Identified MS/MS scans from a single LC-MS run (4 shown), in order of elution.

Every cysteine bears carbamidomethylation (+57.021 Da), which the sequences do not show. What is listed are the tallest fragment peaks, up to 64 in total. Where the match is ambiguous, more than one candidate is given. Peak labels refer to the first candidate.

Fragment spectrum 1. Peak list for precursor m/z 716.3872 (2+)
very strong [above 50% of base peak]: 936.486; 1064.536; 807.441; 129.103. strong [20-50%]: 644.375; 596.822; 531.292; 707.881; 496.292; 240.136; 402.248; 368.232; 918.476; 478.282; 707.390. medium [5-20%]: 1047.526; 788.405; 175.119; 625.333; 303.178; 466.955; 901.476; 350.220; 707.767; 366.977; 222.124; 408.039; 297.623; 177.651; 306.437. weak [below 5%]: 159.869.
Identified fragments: 175.12: y1 +R, 303.18: y2 +Q, 402.25: y3 +V, 531.29: y4 +E, 644.38: y5 +L, 807.44: y6 +Y, 936.49: y7 +E, 1064.54: y8 +Q, 596.82: y9^2 +K, 240.14: b2 +[Gln->pyro-Glu]-QK, 368.23: b3 +K, 496.29: b4 +Q, 625.33: b5 +E, 788.41: b6 +Y, 901.48: b7 +L, 918.48: y7-H2O, 1047.53: y8-NH3, 222.12: b2-H2O, 350.22: b3-H2O, 478.28: b4-H2O, 707.39: prec-H2O^2, 707.88: prec-NH3^2
Suggested sequence: [Gln->pyro-Glu]-QKKQEYLEVQR (99%)

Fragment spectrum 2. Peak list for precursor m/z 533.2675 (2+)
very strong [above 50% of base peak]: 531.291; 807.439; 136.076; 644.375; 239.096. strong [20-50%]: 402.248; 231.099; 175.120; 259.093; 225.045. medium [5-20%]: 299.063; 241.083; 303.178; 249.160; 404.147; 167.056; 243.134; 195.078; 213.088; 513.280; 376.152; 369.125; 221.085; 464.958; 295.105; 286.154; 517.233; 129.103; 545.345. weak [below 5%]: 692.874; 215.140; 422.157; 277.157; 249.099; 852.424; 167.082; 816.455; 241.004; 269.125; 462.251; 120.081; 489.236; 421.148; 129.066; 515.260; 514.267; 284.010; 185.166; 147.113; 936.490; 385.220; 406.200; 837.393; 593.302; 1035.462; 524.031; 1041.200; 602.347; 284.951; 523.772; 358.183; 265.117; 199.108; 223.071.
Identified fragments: 175.12: y1 +R, 303.18: y2 +Q, 402.25: y3 +V, 531.29: y4 +E, 644.38: y5 +L, 807.44: y6 +Y, 936.49: y7 +E, 259.09: b2 +Q[Deamidated]E, 422.16: b3 +Y, 286.15: y2-NH3, 385.22: y3-NH3, 513.28: y4-H2O, 514.27: y4-NH3, 241.08: b2-H2O, 404.15: b3-H2O, 517.23: b4-H2O, 231.10: a2, 215.14: internal LE-CO, 243.13: internal LE, 249.16: internal YL-CO, 277.16: internal YL, 406.20: internal EYL, 136.08: immonium Y
Suggested sequence: Q[Deamidated]EYLEVQR (99%)

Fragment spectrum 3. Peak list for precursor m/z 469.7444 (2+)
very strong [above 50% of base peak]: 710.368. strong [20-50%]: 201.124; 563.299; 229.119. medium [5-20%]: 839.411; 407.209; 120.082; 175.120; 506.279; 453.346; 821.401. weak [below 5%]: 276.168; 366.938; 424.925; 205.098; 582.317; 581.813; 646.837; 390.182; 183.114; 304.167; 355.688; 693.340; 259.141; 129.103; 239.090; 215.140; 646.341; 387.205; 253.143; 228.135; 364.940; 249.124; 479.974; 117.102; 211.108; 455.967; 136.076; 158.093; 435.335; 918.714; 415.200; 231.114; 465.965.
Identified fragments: 175.12: y1 +R, 276.17: y2 +T, 407.21: y3 +M, 506.28: y4 +V, 563.30: y5 +G, 710.37: y6 +F, 355.69: y6^2, 839.41: y7 +Q[Deamidated], 229.12: b2 +VQ[Deamidated], 158.09: y1-NH3, 259.14: y2-NH3, 390.18: y3-NH3, 693.34: y6-NH3, 821.40: y7-H2O, 211.11: b2-H2O, 415.20: b4-H2O, 201.12: a2, 205.10: internal FG, 304.17: internal FGV, 120.08: immonium F
Suggested sequence: VQ[Deamidated]FGVMTR (99%)

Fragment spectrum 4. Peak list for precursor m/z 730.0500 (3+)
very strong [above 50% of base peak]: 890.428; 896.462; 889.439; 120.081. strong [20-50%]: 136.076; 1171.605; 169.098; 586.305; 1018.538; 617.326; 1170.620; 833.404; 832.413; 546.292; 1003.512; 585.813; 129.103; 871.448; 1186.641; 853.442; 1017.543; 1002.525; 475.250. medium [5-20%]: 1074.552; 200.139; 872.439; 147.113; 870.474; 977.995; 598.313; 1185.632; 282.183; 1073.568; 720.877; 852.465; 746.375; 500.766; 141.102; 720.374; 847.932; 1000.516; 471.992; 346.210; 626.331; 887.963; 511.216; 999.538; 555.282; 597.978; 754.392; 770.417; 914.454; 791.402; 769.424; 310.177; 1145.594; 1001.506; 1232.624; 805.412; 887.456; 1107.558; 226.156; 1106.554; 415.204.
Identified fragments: 147.11: y1 +K, 346.21: y3 +QA, 475.25: y4 +E, 546.29: y5 +A, 617.33: y6 +A, 746.38: y7 +Q[Deamidated], 833.40: y8 +S, 890.43: y9 +G, 1003.51: y10 +I, 1074.55: y11 +A, 1171.61: y12 +P, 586.31: y12^2, 769.42: b7, 870.47: b8 +T, 1017.54: b9 +F, 1185.63: b11 +PA, 129.10: y1-H2O, 852.47: b8-H2O, 853.44: b8-NH3, 999.54: b9-H2O, 1000.52: b9-NH3, 500.77: b9-NH3^2, 200.14: a2, 141.10: internal PA-CO, 169.10: internal PA, 282.18: internal PAI, 555.28: internal PAIGSQ[Deamidated], 120.08: immonium F
Suggested sequence: NLKEQGVTFPAIGSQ[Deamidated]AAEQAK (99%)

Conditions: Organism of origin: Homo sapiens. Digestion was done with trypsin. Method used for fragmentation: HCD.